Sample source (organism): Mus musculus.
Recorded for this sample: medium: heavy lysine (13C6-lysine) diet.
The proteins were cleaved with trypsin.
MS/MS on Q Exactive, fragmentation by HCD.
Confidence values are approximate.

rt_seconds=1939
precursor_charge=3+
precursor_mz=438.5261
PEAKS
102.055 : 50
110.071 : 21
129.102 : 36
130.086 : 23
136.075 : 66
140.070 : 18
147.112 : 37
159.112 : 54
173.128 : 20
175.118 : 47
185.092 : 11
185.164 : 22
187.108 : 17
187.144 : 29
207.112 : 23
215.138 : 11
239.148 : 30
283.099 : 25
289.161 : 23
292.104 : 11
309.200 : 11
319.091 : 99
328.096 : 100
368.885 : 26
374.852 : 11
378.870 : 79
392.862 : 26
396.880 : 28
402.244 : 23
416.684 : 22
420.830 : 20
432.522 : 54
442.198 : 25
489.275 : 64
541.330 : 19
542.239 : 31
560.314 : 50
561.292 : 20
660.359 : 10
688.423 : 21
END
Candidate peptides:
1) ETAEADVASLNR, carrying a calcium ion in place of two protons (+37.947 Da) at an undetermined site	90%
Source protein: Tropomyosin 1, alpha (Tpm1, E9Q455)
Organism: Mus musculus
Measured neutral mass: 1312.556 Da
Interpreted peaks: y4 489.275, prec-H2O+++ 432.522, a1 102.055, y5 560.314, y1 175.118, y10++ 542.239, y8++ 442.198, y3 402.244, y2 289.161